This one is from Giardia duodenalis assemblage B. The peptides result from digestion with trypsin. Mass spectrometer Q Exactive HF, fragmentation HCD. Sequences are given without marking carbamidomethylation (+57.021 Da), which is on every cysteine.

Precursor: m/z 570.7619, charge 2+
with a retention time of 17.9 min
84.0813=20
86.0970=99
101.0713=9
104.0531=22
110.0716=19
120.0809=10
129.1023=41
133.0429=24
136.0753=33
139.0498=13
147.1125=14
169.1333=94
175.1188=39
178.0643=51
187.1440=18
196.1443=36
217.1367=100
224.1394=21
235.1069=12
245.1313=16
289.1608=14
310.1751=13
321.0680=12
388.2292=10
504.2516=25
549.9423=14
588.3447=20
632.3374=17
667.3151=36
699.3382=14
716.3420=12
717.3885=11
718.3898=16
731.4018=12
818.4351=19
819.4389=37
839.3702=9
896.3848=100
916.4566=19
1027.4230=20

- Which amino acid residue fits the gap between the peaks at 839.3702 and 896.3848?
  Observed 57.0146, residue mass 57.0215, matched to glycine (G).

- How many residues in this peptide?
  The peptide is 11 residues long.

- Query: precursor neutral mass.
  1139.509 Da, obtained as 2 × (m/z − 1.00728).

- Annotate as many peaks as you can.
  86.0970 is Imm-L/I | 104.0531 is Imm-M | 136.0753 is Imm-Y | 175.1188 is y1 | 217.1367 is a2 | 245.1313 is b2 | 289.1608 is y2 | 504.2516 is y5 | 667.3151 is y6 | 839.3702 is y8 | 896.3848 is y9 | 1027.4230 is y10

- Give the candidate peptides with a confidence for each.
  IMGGDYGASNR (confidence 0.90)